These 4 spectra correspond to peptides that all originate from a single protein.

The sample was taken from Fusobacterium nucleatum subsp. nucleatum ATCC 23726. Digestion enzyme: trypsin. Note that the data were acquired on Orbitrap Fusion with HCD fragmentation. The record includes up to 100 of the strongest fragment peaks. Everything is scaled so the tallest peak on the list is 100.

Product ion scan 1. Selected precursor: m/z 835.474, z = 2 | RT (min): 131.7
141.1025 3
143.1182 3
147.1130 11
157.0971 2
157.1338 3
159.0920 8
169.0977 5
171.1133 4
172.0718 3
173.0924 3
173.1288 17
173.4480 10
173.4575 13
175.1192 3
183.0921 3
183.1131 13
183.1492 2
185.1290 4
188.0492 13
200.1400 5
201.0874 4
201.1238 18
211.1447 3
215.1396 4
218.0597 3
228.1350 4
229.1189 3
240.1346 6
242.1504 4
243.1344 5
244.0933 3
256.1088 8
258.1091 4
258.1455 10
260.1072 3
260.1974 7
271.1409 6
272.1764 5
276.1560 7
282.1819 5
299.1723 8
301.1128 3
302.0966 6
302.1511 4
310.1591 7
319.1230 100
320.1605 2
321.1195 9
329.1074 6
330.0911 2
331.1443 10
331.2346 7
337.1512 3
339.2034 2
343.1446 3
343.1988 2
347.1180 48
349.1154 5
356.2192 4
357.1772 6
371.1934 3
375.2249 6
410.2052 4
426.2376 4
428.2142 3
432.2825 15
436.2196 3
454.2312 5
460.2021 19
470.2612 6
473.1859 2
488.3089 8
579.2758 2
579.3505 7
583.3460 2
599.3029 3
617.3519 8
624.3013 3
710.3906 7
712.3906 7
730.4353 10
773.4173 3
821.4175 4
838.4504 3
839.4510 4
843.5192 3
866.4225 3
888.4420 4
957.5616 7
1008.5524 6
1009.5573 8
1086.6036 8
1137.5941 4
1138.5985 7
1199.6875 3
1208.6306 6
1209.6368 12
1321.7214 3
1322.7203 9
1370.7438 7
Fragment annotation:
  147.1130 y1
  276.1560 y2
  375.2249 y3
  488.3089 y4
  617.3519 y5
  730.4353 y6
  843.5192 y7
  957.5616 y8
  1086.6036 y9
  1199.6875 y10
  1370.7438 y12
  201.1238 b2
  258.1455 y2-18
  183.1131 b2-18
  282.1819 b3-18
  339.2034 b4-18
  454.2312 b5-17
  173.1288 a2
  271.1409 int(VGN)
  356.2192 int(ILE)
  357.1772 int(NLE)
  470.2612 int(LENI)
Leading candidate: VTVGNLENILELVEK
Conf.: confident

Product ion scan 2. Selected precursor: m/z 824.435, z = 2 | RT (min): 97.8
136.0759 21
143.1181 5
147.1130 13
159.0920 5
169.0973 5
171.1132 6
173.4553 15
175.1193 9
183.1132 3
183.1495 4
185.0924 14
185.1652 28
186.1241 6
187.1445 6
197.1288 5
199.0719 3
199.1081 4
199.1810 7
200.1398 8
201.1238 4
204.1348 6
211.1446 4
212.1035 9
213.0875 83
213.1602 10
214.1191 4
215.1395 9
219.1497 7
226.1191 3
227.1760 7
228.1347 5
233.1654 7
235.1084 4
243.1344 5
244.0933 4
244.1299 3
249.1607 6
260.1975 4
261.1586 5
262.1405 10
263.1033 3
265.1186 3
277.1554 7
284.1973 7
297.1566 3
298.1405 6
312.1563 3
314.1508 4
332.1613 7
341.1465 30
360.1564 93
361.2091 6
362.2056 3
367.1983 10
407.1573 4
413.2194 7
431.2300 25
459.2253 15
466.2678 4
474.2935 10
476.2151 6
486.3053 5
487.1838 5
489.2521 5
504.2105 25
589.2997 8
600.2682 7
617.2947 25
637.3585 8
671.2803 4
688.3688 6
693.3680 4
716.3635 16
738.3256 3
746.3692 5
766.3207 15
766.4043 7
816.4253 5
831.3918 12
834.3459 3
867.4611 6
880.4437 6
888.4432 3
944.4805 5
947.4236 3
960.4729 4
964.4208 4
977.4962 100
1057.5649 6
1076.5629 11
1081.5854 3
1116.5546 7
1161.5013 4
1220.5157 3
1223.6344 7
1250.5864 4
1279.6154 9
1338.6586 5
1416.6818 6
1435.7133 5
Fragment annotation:
  147.1130 y1
  262.1405 y2
  361.2091 y3
  474.2935 y4
  637.3585 y5
  766.4043 y6
  880.4437 y7
  977.4962 y8
  489.2521 y8^2
  1076.5629 y9
  1223.6344 y10
  1338.6586 y11
  1435.7133 y12
  213.1602 b2
  244.1299 y2-18
  960.4729 y8-17
  185.1652 a2
  312.1563 int(VPD)
  341.1465 int(PNE)
  360.1564 int(PDF)
  407.1573 int(NEY)
  459.2253 int(VPDF)
  504.2105 int(PNEY)
  617.2947 int(PNEYL)
  716.3635 int(PNEYLV)
  136.0759 Y immonium
Leading candidate: IVPDFVPNEYLVDK
Conf.: confident

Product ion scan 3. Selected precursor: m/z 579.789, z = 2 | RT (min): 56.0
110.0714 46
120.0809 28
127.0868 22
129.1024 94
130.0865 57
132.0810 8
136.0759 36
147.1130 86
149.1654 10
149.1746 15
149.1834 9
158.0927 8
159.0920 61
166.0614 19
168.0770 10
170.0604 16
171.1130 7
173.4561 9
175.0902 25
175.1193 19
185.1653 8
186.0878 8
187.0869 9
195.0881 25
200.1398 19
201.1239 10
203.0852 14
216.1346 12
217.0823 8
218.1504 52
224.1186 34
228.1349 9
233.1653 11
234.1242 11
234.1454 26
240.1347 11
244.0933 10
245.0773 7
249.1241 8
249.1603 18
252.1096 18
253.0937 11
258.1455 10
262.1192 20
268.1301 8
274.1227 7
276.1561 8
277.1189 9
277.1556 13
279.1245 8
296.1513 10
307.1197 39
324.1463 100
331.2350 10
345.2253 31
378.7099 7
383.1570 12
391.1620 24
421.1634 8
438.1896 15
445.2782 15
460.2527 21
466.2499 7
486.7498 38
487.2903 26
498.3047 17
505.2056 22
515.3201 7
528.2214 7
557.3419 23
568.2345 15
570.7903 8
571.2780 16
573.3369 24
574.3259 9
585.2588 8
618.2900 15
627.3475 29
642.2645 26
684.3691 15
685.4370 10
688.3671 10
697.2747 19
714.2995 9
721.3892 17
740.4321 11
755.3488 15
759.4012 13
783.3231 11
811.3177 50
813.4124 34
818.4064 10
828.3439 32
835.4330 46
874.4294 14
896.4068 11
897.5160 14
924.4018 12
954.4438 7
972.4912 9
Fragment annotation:
  147.1130 y1
  218.1504 y2
  331.2350 y3
  445.2782 y4
  574.3259 y5
  721.3892 y6
  835.4330 y7
  972.4912 y8
  486.7498 y8^2
  324.1463 b2
  438.1896 b3
  585.2588 b4
  714.2995 b5
  828.3439 b6
  129.1024 y1-18
  130.0865 y1-17
  200.1398 y2-18
  201.1239 y2-17
  818.4064 y7-17
  421.1634 b3-17
  568.2345 b4-17
  697.2747 b5-17
  811.3177 b6-17
  924.4018 b7-17
  296.1513 a2
  570.7903 parent-18^2
  571.2780 parent-17^2
  228.1349 int(NI)
  234.1242 int(NF-28)
  244.0933 int(EN)
  249.1241 int(FE-28)
  252.1096 int(HN)
  262.1192 int(NF)
  277.1189 int(FE)
  391.1620 int(NFE)
  505.2056 int(NFEN)
  528.2214 int(HNFE)
  110.0714 H immonium
  120.0809 F immonium
  159.0920 W immonium
Leading candidate: WHNFENIAK
Conf.: confident

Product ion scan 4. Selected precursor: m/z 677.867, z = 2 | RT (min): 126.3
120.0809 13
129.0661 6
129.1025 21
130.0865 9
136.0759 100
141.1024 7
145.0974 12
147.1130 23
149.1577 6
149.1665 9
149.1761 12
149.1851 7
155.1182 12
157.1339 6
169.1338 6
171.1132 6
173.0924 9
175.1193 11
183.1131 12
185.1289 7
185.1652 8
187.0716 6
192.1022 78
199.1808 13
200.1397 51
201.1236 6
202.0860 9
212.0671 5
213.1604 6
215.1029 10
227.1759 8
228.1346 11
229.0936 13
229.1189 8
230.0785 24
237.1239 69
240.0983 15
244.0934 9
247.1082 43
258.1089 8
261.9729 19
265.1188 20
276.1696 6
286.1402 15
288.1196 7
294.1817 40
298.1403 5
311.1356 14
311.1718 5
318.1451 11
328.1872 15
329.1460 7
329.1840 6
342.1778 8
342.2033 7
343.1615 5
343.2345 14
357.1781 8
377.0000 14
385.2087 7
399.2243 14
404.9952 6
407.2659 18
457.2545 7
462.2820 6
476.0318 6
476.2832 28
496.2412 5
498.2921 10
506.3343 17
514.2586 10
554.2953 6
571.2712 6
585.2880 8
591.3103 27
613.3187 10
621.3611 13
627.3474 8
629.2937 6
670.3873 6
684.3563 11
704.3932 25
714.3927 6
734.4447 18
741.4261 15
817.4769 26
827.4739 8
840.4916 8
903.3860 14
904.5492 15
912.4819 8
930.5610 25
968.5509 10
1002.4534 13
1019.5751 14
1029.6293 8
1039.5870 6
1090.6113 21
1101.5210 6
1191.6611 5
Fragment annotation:
  147.1130 y1
  294.1817 y2
  407.2659 y3
  506.3343 y4
  621.3611 y5
  734.4447 y6
  904.5492 y8
  1019.5751 y9
  1090.6113 y10
  1191.6611 y11
  265.1188 b2
  129.1025 y1-18
  130.0865 y1-17
  276.1696 y2-18
  247.1082 b2-18
  318.1451 b3-18
  237.1239 a2
  244.0934 int(ADG)
  286.1402 int(DGL)
  288.1196 int(TAD)
  328.1872 int(LDV)
  342.2033 int(LLD)
  357.1781 int(ADGL)
  399.2243 int(DGLL)
  120.0809 F immonium
  136.0759 Y immonium
Leading candidate: YTADGLLDVIFK
Conf.: confident
Apparently also in the isolation window: MKVEDGENVVILLDSLTR, 3+, precursor 677.70. Ions: y1 175.1193, y4 476.2832, y5 591.3103, y6 704.3932, y7 817.4769, b8 903.3860, y8 930.5610, b9 1002.4534, y9 1029.6293, b10 1101.5210

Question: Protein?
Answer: uroporphyrinogen-III C-methyltransferase (cobA, D5RAQ2).

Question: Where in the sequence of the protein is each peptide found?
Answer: WHNFENIAK (154-162), VTVGNLENILELVEK (207-221), IVPDFVPNEYLVDK (343-356), YTADGLLDVIFK (474-485).

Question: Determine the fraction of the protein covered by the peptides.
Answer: Sequence coverage is 10% (50 of 485 residues).